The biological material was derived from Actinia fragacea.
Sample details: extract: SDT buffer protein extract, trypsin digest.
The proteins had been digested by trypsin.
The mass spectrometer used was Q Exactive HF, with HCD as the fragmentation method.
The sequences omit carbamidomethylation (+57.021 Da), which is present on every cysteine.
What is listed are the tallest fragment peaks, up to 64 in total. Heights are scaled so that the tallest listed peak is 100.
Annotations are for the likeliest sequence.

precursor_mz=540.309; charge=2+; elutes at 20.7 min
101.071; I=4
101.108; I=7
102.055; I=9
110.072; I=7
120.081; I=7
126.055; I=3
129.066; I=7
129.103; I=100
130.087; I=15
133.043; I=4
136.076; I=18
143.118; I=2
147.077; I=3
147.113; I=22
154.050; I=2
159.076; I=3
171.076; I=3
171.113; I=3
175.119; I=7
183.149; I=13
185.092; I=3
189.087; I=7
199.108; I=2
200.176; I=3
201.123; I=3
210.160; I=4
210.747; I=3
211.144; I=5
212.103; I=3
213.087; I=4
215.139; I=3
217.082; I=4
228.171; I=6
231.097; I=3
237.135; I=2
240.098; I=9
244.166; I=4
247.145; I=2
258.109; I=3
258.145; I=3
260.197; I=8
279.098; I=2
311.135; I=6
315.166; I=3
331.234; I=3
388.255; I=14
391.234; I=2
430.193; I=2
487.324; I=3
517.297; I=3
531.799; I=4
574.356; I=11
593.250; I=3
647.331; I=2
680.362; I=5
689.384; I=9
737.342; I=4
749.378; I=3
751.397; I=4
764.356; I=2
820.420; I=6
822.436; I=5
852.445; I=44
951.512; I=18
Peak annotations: 147.113 = y1 +K, 260.197 = y2 +L, 331.234 = y3 +A, 388.255 = y4 +G, 487.324 = y5 +V, 244.166 = y5^2+, 574.356 = y6 +S, 689.384 = y7 +D, 852.445 = y8 +Y, 951.512 = y9 +V, 228.171 = b2 +KV, 391.234 = b3 +Y, 749.378 = b7, 820.420 = b8 +A, 129.103 = y1-H2O, 130.087 = y1-NH3, 210.160 = b2-H2O, 211.144 = b2-NH3, 101.108 = a1, 200.176 = a2, 531.799 = prec-NH3^2+, 101.071 = int(GA-CO), 129.066 = int(GA), 279.098 = int(YD), 315.166 = int(SVGA), 136.076 = immonium Y
Leading candidate: KVYDSVGALK (0.99)
Modified residues: none; Molecular formula: C49H82N12O15; Monoisotopic mass: 1078.6023 Da; Intensity explained: 68%; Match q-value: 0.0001; Precursor neutral mass: 1078.603 Da; Order not shown by the fragments: none